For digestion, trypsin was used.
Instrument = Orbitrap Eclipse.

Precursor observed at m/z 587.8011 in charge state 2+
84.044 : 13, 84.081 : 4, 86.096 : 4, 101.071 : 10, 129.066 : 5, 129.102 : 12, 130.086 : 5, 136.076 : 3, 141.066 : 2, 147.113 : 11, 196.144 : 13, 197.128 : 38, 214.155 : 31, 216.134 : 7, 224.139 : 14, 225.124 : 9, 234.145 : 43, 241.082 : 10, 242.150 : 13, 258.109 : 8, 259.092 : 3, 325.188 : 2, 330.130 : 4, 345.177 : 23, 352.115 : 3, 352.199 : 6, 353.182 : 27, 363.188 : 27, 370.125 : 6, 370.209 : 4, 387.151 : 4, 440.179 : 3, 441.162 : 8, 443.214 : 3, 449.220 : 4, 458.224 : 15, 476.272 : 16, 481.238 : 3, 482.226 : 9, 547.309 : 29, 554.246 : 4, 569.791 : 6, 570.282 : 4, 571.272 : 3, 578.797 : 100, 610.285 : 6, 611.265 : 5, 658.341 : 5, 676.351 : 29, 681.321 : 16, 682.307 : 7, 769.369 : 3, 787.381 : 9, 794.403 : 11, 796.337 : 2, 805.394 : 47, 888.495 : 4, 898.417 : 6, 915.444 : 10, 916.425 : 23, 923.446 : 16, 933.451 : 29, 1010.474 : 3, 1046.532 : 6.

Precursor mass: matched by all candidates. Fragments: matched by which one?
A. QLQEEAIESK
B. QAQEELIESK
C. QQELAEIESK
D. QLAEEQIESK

Option A.

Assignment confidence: 0.99
Assignments:
578.797  precursor-H2O^2
805.394  y7
234.145  y2
214.155  a2
676.351  y6
933.451  y8
547.309  y5
353.182  b3-NH3
363.188  y3
916.425  y8-NH3
345.177  y3-H2O
681.321  b6-H2O
476.272  y4
923.446  b8-H2O
458.224  y8-H2O^2
224.139  b2-H2O
84.044  immonium E-H2O
242.150  b2
129.102  y1-H2O
147.113  y1
794.403  b7-H2O
101.071  a1
241.082  int EE-H2O
915.444  y8-H2O
225.124  b2-NH3
482.226  b4-NH3
787.381  y7-H2O
258.109  int QE
682.307  b6-NH3
216.134  y2-H2O
610.285  b5-H2O
1046.532  y9
352.199  b3-H2O
130.086  y1-NH3
658.341  y6-H2O
611.265  b5-NH3
84.081  immonium K-NH3
86.096  immonium L/I
330.130  int EEA
370.209  b3
387.151  int QEE
443.214  int EEAI
481.238  b4-H2O
259.092  int EE
1010.474  b9-H2O